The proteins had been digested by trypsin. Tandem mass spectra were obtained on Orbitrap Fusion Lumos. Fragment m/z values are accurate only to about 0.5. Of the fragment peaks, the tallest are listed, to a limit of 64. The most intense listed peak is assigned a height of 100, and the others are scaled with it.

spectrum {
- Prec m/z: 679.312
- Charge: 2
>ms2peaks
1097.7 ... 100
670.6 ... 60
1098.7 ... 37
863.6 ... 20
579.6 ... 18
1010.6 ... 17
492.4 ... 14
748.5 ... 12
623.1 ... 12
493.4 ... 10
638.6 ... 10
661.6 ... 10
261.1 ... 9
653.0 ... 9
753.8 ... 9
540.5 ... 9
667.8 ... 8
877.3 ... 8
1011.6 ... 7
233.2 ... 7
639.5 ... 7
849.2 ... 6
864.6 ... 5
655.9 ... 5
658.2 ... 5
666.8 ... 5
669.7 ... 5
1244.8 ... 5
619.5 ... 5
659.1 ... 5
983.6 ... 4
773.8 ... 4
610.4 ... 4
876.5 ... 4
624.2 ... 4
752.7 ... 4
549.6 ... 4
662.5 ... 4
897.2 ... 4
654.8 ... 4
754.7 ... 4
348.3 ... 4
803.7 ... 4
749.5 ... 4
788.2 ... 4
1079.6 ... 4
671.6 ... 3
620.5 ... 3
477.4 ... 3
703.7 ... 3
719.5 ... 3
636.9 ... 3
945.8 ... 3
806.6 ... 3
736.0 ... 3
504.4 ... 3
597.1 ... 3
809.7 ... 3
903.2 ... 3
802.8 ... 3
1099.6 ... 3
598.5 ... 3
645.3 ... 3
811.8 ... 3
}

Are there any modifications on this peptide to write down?
The answer is no.

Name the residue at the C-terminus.
K (lysine).

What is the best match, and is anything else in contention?
IFSFDEDEVEK
Probability correct: 99%

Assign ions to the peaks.
y9: 1097.7
parent-H2O 2+: 670.6
y9 isotope: 1098.7
y7: 863.6
y8: 1010.6
y6: 748.5
y10 2+: 623.1
b2: 261.1
y9-H2O 2+: 540.5
y8 isotope: 1011.6
a2: 233.2
y7 isotope: 864.6
y10: 1244.8
y5: 619.5
b8: 983.6
b5: 610.4
y9 2+: 549.6
b3: 348.3
y6 isotope: 749.5
y9-H2O: 1079.6
b4-H2O: 477.4
y4: 504.4

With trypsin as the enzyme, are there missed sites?
None.

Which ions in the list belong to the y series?
y4, y5, y6, y7, y8, y9 and y10.

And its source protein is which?
BAHD acyltransferase, clade I (BAHDa6a-1, D8RDN9), residues 229 to 239; it is shared, with other genes numbering 2.